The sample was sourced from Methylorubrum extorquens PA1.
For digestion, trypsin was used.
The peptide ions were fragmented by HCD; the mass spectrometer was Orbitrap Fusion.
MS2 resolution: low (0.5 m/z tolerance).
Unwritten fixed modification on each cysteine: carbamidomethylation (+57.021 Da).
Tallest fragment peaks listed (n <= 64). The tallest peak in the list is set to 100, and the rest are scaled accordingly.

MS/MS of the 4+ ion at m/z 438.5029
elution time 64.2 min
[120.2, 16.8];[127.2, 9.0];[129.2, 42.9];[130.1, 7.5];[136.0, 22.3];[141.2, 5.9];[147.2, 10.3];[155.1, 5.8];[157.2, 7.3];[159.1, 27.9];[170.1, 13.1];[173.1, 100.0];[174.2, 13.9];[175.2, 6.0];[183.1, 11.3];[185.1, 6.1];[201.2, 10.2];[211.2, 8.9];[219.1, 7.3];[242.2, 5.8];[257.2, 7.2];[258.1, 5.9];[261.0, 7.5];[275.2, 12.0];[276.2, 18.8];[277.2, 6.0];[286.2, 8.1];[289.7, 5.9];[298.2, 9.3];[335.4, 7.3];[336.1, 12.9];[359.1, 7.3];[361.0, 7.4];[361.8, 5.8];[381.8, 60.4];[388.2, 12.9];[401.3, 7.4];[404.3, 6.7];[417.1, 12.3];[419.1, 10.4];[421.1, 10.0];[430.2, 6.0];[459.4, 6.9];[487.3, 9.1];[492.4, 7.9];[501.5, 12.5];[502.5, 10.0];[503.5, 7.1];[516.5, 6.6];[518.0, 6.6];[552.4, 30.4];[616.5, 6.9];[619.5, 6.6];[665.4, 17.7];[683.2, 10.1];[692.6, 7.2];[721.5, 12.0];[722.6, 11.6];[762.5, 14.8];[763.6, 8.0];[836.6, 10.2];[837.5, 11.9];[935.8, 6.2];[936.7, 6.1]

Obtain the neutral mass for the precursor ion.
The m/z less the proton mass (1.00728), all multiplied by 4, is 1749.982 Da.

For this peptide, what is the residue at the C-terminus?
Lysine (K)

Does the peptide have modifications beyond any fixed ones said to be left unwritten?
No, none.

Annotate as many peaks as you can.
mz,ion
147.2,y1 +K
275.2,y2 +K
501.5,y4 +LL
721.5,y6 +GY
836.6,y7 +D
419.1,y7²⁺
683.2,y12²⁺
201.2,b2 +SL
335.4,b6²⁺
129.2,y1-H2O
257.2,y2-H2O
459.4,y8-H2O²⁺
183.1,b2-H2O
173.1,a2
487.3,a4
120.2,imm. F
136.0,imm. Y
159.1,imm. W

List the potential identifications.
SLWKGPFVDGYLLKK
Confidence: 0.99

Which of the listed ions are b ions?
b2 and b6.

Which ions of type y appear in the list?
y1, y2, y4, y6, y7 and y12.